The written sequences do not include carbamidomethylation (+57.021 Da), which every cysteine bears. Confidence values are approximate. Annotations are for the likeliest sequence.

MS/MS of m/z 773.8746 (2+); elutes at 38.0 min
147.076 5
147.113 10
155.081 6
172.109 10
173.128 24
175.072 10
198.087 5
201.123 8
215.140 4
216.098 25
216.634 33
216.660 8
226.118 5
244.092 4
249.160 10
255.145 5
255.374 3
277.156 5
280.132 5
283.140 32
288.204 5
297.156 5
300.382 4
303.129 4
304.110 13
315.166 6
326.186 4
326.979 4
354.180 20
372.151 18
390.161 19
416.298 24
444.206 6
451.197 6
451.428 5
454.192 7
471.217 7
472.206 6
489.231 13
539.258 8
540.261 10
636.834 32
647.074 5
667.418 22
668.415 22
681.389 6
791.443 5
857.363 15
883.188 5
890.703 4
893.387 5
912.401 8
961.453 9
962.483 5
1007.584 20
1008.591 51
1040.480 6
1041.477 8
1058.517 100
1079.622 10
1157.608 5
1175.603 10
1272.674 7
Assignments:
m/z 147.113: y1 +K
m/z 961.453: y8
m/z 1058.517: y9 +P
m/z 1157.608: y10 +V
m/z 175.072: b2 +SS
m/z 390.161: b4 +SQ
m/z 489.231: b5 +V
m/z 1041.477: y9-NH3
m/z 244.092: b3-H2O
m/z 372.151: b4-H2O
m/z 471.217: b5-H2O
m/z 472.206: b5-NH3
m/z 147.076: a2
m/z 297.156: int. SQV-H2O
m/z 303.129: int. SSQ
m/z 315.166: int. SQV
Assignment: SSSQVPPMLQETDK
Posterior probability: 90%
Share of listed intensity explained: 30%; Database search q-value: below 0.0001; Protein: Metadherin (MTDH, A0A3Q1MQI0); Organism: Bos taurus; Observed mass: 1545.735 Da; Order not shown by the fragments: S3-Q4, P7-D13
Likely co-fragmented peptide: GGAPGQAPGSVPGPGLVK, charge 2, m/z 773.42; its peaks: b4 283.140, b7 539.258, y7 667.418, y11 1007.584

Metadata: Material from Bos taurus was analysed. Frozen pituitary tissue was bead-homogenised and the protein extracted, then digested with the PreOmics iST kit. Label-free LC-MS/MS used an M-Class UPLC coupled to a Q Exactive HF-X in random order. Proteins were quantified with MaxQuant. Recorded for this sample: material: anterior pituitary; time: 21 weeks of age. Digested with trypsin. Method used for fragmentation: HCD.